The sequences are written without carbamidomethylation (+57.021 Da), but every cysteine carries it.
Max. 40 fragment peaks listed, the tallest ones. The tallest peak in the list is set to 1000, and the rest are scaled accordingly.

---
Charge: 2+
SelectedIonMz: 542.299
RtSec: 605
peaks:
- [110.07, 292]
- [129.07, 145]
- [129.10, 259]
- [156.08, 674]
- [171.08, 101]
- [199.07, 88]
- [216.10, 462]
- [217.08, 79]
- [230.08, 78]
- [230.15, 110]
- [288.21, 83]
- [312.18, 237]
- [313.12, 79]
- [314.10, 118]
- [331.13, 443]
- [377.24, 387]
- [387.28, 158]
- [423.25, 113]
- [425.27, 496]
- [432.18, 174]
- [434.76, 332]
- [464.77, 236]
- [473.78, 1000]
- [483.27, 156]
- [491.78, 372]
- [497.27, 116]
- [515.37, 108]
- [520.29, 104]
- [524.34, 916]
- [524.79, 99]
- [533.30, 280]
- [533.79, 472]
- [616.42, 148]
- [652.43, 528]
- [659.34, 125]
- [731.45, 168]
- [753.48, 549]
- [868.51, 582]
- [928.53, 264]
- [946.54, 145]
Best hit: TNDTKVLRH [0.99]
Matched intensity: 76%; Backbone bonds with an ion: 8 of 8; Protein match: Keratin, type I cytoskeletal 18 (KRT18, P05783); Order taken from the database: none
Marked peaks: 524.34 = y4; 156.08 = y1; 868.51 = y7; 753.48 = y6; 652.43 = y5; 425.27 = y3; 533.79 = parent-NH3^2; 216.10 = b2; 331.13 = b3; 377.24 = y6^2; 491.78 = y8^2; 434.76 = y7^2; 110.07 = immonium H; 533.30 = parent-H2O^2; 928.53 = b8; 312.18 = y2; 464.77 = b8^2; 432.18 = b4; 483.27 = y8-NH3^2; 659.34 = b6; 314.10 = b3-NH3; 230.15 = internal-TK; 199.07 = b2-NH3; 217.08 = internal-DT; 313.12 = b3-H2O; 230.08 = internal-ND

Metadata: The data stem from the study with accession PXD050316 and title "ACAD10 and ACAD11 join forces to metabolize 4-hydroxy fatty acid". Sample from Homo sapiens. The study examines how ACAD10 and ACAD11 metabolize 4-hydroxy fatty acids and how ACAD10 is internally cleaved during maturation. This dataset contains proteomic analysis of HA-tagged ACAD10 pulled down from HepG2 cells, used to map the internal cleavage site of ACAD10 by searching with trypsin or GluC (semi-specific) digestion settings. Experimental condition: material: cell lysate affinity pull-down; extract: anti-HA pull-down. Proteins were proteolysed with Glu-C. For these measurements the instrument was Orbitrap Fusion Lumos and fragmentation was done by HCD.